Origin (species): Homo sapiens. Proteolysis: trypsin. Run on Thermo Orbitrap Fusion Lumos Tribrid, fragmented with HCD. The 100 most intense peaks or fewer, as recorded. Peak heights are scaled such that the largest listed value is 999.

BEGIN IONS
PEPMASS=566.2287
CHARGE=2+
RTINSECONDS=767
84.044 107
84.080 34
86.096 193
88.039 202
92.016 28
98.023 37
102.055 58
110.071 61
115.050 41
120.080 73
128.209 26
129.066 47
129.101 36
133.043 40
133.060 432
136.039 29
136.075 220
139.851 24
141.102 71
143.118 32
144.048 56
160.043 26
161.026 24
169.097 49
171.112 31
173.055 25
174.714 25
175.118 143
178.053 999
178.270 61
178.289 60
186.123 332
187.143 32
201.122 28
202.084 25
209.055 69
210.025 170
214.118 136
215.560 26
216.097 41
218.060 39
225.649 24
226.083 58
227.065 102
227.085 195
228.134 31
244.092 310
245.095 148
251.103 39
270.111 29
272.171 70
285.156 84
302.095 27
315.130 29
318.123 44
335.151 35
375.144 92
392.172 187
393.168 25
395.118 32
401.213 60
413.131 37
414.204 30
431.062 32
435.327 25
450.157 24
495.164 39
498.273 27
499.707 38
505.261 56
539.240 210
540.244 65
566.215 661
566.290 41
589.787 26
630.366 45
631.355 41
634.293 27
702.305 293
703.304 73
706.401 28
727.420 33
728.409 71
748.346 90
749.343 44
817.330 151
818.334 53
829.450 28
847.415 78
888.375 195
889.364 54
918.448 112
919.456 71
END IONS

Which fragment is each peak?
b2	244.092
y5	702.305
imm(Y)	136.075
y4	539.240
a1	88.039
y7	888.375
y3	392.172
y6	817.330
y1	175.118
imm(Q-NH3)	84.044
b2-NH3	227.065
y3-NH3	375.144
imm(F)	120.080
y5 isotope	703.304
y4 isotope	540.244
b2-H2O	226.083
y6 isotope	818.334
y2-NH3	318.123
a2	216.097
imm(C(cam))	133.043
y8-H2O++	499.707
b4-NH3	413.131
y2	335.151
b3	315.130

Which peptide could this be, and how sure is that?
DQADYFGC(cam)R
Assignment confidence: 0.99
Close rivals: none

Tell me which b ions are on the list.
b2 and b3.

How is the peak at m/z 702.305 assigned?
The signal at m/z 702.305 is annotated y5: the last 5 residues (YFGCR), charge 1+.

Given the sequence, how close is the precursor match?
The theoretical value, m/z 566.2298, yields a relative error of -2.0 ppm.

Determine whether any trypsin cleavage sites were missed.
No.